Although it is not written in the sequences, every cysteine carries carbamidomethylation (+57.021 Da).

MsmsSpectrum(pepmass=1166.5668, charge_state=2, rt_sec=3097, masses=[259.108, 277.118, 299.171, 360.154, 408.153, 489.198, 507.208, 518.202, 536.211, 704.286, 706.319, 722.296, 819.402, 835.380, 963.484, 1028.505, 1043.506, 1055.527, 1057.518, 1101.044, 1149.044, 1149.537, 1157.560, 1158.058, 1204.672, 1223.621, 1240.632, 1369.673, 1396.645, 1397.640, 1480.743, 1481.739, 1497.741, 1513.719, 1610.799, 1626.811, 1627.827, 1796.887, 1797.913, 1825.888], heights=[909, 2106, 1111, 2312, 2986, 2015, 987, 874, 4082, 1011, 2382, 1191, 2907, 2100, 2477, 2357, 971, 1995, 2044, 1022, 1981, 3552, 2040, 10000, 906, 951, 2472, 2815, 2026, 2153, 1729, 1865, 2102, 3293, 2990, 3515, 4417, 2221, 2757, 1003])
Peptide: EFTESQLQEGKHVIGLQMGSN - almost certain, 99%
Formula: C99H158N28O35S; Source protein: Transgelin (TAGLN, Q01995); Neutral mass: 2331.119 Da; Order not fixed by the main ion series: E1-F2, T3-E4, S5-Q6, G10-K11, H12-V13, G15-L16, G19-N21
Fragment annotation:
mz,ion
1158.058,prec-NH3^2
1627.827,b14 isotope
536.211,y5
1626.811,b14
1513.719,b13
408.153,y4
819.402,y8
1369.673,y13
1240.632,y12
706.319,y7
1028.505,b18^2
360.154,b3-H2O
1796.887,b16
1397.640,b12-NH3
277.118,b2
1497.741,y14
835.380,b7
1157.560,prec-H2O^2
1396.645,b12-H2O
489.198,b4-H2O
1055.527,y10
1481.739,y14-NH3 isotope
1480.743,y14-NH3
722.296,b6
299.171,int GLQ
704.286,b6-H2O
1825.888,y17
507.208,b4
1223.621,y12-NH3
259.108,b2-H2O
518.202,y5-H2O

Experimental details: Sampled organism(s): Homo sapiens. Sample conditions: run type: fraction series; material: ureter tissue; clinical group: healthy; extract: whole tissue protein extract, OFFGel isoelectric focusing prefractionation, tryptic digest; method: Q Exactive, 120 min reversed-phase gradient, DDA; fraction: OFFGel fraction 7. Acquired with HCD fragmentation.